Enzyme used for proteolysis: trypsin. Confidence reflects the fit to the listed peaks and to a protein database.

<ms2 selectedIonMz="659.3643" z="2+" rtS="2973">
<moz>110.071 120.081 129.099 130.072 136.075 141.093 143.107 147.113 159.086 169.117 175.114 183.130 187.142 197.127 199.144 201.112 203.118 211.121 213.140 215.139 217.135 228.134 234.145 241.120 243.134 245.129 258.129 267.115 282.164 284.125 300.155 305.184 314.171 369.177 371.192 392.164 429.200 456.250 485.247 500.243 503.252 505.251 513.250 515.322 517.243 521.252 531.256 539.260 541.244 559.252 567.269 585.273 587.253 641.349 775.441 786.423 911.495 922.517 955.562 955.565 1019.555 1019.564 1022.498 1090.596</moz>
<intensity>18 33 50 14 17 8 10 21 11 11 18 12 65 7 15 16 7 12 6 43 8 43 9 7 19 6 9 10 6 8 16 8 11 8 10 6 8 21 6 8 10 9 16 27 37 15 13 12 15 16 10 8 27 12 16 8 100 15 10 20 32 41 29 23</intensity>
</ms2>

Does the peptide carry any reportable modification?
Yes: oxidation on M6.

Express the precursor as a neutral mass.
1316.714 Da [(m/z − 1.00728) × 2].

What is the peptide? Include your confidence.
{"INAPFM(+15.99)LPIASK": "very strong, 99%"}

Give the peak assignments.
imm. F 120.081, y1+ 147.113, b2+ 228.134, y2+ 234.145, y3+ 305.184, y5+ 515.322, y7+ 775.441, y8+ 922.517, y9-CH4SO+ 955.562, y9+ 1019.555, y10+ 1090.596

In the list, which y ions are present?
y1, y2, y3, y5, y7, y8, y9 and y10.

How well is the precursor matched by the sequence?
Computed m/z 659.3654, giving -1.7 ppm error.

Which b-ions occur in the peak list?
b2.